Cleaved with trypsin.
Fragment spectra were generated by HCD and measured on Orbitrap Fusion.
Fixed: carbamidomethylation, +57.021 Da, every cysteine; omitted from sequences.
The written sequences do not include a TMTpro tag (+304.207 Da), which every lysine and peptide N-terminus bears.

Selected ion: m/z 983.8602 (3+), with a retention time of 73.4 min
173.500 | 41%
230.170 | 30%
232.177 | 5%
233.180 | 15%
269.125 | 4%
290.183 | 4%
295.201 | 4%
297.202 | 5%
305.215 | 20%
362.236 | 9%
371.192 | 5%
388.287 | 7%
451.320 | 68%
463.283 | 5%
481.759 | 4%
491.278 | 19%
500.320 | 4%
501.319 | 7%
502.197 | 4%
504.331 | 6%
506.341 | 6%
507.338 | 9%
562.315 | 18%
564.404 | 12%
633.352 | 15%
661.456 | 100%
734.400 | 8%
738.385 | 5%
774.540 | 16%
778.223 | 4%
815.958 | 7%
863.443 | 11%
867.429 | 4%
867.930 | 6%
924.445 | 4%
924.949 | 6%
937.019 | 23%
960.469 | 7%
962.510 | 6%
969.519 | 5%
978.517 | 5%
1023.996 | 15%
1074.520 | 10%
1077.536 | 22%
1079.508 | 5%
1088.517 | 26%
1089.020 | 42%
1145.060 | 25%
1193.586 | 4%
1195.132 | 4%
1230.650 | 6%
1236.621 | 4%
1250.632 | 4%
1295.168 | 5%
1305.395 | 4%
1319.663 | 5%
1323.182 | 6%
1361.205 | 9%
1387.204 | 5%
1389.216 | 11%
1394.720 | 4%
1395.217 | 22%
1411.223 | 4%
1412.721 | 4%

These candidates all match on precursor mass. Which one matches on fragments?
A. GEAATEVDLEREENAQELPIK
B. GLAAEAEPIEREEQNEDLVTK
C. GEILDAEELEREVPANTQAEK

The answer is A, GEAATEVDLEREENAQELPIK.

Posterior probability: 99%
Fragment ions:
451.320 y1
564.404 y2
661.456 y3
774.540 y4
815.958 y11(2+)
937.019 y13(2+)
362.236 b1
491.278 b2
562.315 b3
633.352 b4
734.400 b5
863.443 b6
962.510 b7
1077.536 b8
1319.663 b10
738.385 b11(2+)
867.429 b13(2+)
924.445 b14(2+)
1023.996 b16(2+)
1088.517 b17(2+)
1145.060 b18(2+)
1193.586 b19(2+)
1079.508 b17-18(2+)
463.283 a2
371.192 QEL internal
305.215 cleaved tag
867.930 b13(2+)+i
924.949 b14(2+)+i
1089.020 b17(2+)+i